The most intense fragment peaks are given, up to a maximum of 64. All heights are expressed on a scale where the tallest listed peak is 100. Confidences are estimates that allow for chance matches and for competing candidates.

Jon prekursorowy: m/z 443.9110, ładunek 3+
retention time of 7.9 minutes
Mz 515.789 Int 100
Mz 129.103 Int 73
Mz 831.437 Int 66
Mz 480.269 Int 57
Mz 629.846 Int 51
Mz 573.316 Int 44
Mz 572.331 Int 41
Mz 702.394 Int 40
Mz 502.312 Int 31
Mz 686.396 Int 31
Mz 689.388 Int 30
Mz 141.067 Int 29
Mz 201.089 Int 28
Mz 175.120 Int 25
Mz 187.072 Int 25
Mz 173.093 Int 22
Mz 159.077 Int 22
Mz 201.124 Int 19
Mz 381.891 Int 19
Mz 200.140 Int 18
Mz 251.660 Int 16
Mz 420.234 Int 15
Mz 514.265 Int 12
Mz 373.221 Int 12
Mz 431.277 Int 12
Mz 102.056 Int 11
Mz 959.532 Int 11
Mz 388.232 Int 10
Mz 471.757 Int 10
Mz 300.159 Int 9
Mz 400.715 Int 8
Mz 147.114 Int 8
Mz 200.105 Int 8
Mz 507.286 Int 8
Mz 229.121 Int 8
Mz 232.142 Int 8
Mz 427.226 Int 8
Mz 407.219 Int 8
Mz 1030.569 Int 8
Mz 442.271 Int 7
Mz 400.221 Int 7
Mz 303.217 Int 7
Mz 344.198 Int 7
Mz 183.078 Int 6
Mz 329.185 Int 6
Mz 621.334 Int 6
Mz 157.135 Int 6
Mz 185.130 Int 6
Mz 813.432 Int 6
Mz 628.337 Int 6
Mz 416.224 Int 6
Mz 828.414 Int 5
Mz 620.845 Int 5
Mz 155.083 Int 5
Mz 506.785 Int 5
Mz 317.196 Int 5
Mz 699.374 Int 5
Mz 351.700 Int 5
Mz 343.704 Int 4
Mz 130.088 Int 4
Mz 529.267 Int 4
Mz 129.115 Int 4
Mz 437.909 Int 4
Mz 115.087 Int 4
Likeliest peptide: ADIAKEAEAQKR
Est. probability: 0.99
Calculated monoisotopic mass: 1328.7048 Da
Mass error: +4.8 ppm
Matched intensity: 73%
Cleavages seen: 11 of 11
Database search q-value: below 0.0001
Precursor neutral mass: 1328.711 Da
Residues whose order the peaks leave open: none
Fragment assignments:
102.056: immonium E
129.115: immonium R
157.135: int(IA-CO)
159.077: a2
173.093: int(EA-CO)
175.120: y1
183.078: int(EA-H2O)
185.130: int(IA)
187.072: b2
200.105: int(AQ)
200.140: int(AK)
201.089: int(EA)
201.124: int(DI-CO)
229.121: int(DI)
251.660: y4^2
300.159: b3
303.217: y2
329.185: int(AKE)
344.198: y9^3
351.700: y6^2
381.891: y10^3
400.221: int(AKEA)
407.219: y7-H2O^2
416.224: y7^2
420.234: y11^3
431.277: y3
437.909: precursor-H2O^3
442.271: int(IAKE)
471.757: y8-NH3^2
480.269: y8^2
502.312: y4
506.785: y9-H2O^2
514.265: b10^2
515.789: y9^2
572.331: y10^2
620.845: y11-H2O^2
621.334: y11-NH3^2
628.337: b6
629.846: y11^2
699.374: b7
702.394: y6
813.432: y7-H2O
828.414: b8
831.437: y7
959.532: y8
1030.569: y9

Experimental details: Sample conditions: material: cells; genotype: wild type; treatment: electron donor: ethanol; dose: 20 mM; medium: sulfate basal medium with cobalt and vitamin B12; time: mid-exponential phase. The proteins had been digested by trypsin. MS2 spectra: HCD, acquired on Orbitrap Exploris 480.